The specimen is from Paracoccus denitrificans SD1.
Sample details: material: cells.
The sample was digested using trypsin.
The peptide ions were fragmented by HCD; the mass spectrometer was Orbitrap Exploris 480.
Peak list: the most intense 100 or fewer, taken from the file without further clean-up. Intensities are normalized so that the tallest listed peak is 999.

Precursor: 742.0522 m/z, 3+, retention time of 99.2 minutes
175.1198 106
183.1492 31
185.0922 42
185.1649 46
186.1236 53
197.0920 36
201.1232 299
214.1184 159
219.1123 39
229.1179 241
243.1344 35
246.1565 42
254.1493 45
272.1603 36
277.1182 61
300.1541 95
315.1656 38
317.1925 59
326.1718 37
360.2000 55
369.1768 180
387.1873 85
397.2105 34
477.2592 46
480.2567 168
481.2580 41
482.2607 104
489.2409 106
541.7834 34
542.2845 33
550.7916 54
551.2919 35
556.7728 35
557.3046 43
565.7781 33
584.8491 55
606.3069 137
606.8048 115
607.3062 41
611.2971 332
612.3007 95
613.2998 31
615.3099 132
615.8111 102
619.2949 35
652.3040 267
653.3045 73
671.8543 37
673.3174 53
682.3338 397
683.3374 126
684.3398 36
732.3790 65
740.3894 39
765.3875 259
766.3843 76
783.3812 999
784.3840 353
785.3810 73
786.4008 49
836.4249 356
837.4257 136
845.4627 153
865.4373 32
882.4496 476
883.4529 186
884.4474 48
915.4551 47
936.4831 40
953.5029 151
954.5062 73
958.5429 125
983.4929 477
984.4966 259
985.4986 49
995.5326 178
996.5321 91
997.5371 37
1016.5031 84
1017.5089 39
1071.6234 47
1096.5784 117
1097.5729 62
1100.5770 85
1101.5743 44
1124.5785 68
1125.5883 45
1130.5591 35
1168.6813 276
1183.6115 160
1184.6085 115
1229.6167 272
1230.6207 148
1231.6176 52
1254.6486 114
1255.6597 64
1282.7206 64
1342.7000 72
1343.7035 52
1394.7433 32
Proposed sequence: VNTGGKPLDAFELVTAMYAAR
Confidence in the match: confident
Elemental formula: C99H158N26O30S | Theoretical neutral mass: 2223.1358 Da | Intensity explained: 58% | Backbone bonds with an ion: 14 of 20 | Protein: GmrSD restriction endonucleases N-terminal domain-containing protein (Pden_1528, A1B284) | Precursor neutral mass: 2223.135 Da | Residues the ladder does not order: V1-N2, G4-K6, P7-A10
Peak labels:
y1: 175.1198
y2: 246.1565
y3: 317.1925
y4: 480.2567
y5: 611.2971
y6: 682.3338
y7: 783.3812
y8: 882.4496
y9: 995.5326
y10: 1124.5785
b2: 214.1184
b3: 315.1656
b6: 557.3046
b10: 953.5029
b10^2+: 477.2592
b11: 1100.5770
b11^2+: 550.7916
b12: 1229.6167
b12^2+: 615.3099
b13: 1342.7000
b13^2+: 671.8543
b2-NH3: 197.0920
b9-NH3: 865.4373
b10-NH3: 936.4831
b11-H2O^2+: 541.7834
b12-H2O^2+: 606.3069
a2: 186.1236
internal VT: 201.1232
internal AF: 219.1123
internal EL: 243.1344
internal VTA-H2O: 254.1493
internal VTA: 272.1603
internal FE: 277.1182
internal PLD: 326.1718
internal PLDA: 397.2105
internal PLDAFE: 673.3174
y4 isotope: 481.2580
b11-H2O^2+ isotope: 542.2845
b11^2+ isotope: 551.2919
b12-H2O^2+ isotope: 606.8048
b12-H2O^2+ 2nd isotope: 607.3062
y5 isotope: 612.3007
y5 2nd isotope: 613.2998
b12^2+ isotope: 615.8111
y6 isotope: 683.3374
y6 2nd isotope: 684.3398
y7 isotope: 784.3840
y7 2nd isotope: 785.3810
y8 isotope: 883.4529
b10 isotope: 954.5062
y9 isotope: 996.5321
y9 2nd isotope: 997.5371
b11 isotope: 1101.5743
y10 isotope: 1125.5883
b12 isotope: 1230.6207
b12 2nd isotope: 1231.6176
b13 isotope: 1343.7035
Probably co-isolated: DIASLFALYEQGR [z=2] - b2 229.1179, b3 300.1541, y3 360.2000, b4 387.1873, y4 489.2409, y5 652.3040, y6 765.3875, y7 836.4249, y8 983.4929, y9 1096.5784, y10 1183.6115, y11 1254.6486